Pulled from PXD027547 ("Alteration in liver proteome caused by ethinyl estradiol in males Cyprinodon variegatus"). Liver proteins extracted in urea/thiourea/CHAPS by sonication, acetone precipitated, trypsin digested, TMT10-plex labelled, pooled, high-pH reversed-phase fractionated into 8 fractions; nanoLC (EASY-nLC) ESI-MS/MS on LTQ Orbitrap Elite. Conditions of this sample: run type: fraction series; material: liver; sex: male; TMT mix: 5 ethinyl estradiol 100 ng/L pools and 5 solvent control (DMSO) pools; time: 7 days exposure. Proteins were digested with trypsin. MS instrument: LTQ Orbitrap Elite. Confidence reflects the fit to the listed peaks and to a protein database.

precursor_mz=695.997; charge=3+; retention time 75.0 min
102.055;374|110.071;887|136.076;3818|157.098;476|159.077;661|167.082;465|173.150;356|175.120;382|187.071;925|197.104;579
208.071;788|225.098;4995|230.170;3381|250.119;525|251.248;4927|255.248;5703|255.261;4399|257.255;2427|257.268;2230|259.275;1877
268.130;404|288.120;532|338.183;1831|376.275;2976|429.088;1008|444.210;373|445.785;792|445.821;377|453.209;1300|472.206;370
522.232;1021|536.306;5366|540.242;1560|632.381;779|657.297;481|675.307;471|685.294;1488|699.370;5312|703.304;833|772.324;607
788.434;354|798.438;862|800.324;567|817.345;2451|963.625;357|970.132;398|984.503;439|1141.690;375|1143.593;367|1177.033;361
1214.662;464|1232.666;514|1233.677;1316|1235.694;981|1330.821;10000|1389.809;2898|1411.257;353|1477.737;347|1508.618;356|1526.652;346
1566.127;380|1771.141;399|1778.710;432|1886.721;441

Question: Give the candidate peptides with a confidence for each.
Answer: SHIDSYNPSTGEVYC(cam)K(tmt), firm

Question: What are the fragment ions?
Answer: 102.055 is immonium E | 110.071 is immonium H | 136.076 is immonium Y | 197.104 is a2 | 225.098 is b2 | 230.170 is intact tag | 288.120 is internal TGE | 338.183 is b3 | 376.275 is y1 | 453.209 is b4 | 472.206 is internal PSTGE | 522.232 is b5-18 | 536.306 is y2 | 540.242 is b5 | 675.307 is a6 | 685.294 is b6-18 | 699.370 is y3 | 703.304 is b6 | 798.438 is y4 | 800.324 is b7-17 | 817.345 is b7 | 984.503 is y6

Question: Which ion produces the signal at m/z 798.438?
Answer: The peak at m/z 798.438 is assigned to y4, which represents the last 4 residues (VYCK), charge 1+.